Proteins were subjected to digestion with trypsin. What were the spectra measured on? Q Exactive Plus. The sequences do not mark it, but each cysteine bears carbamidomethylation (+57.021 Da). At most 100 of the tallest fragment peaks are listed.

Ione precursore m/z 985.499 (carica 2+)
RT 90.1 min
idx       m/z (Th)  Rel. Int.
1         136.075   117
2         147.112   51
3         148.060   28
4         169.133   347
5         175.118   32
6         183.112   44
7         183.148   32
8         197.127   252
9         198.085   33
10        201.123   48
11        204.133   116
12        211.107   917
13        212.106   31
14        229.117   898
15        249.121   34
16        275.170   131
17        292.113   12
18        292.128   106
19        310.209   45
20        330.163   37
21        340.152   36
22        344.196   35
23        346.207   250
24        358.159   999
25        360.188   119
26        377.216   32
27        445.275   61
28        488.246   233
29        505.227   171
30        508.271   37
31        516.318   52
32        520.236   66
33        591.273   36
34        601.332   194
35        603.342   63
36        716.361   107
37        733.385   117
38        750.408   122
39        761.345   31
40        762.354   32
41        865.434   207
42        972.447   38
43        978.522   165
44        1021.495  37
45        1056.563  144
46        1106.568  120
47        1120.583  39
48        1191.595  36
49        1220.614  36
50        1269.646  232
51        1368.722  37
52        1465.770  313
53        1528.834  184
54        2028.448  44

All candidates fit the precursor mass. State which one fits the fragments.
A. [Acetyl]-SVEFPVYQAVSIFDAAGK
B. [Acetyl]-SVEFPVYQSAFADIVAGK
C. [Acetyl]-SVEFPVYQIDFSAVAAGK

C

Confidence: 0.99
Ion assignments: 136.075 is immonium Y, 147.112 is y1, 169.133 is PV-28 internal, 197.127 is PV internal, 201.123 is a2, 204.133 is y2, 211.107 is b2-18, 229.117 is b2, 275.170 is y3, 292.128 is YQ internal, 330.163 is a3, 340.152 is b3-18, 344.196 is FPV internal, 346.207 is y4, 358.159 is b3, 360.188 is PVY internal, 445.275 is y5, 488.246 is PVYQ internal, 505.227 is b4, 516.318 is y6, 520.236 is YQID internal, 601.332 is PVYQI internal, 603.342 is y7, 716.361 is PVYQID internal, 733.385 is y14^2, 750.408 is y8, 865.434 is y9, 978.522 is y10, 1106.568 is y11, 1269.646 is y12, 1368.722 is y13, 1465.770 is y14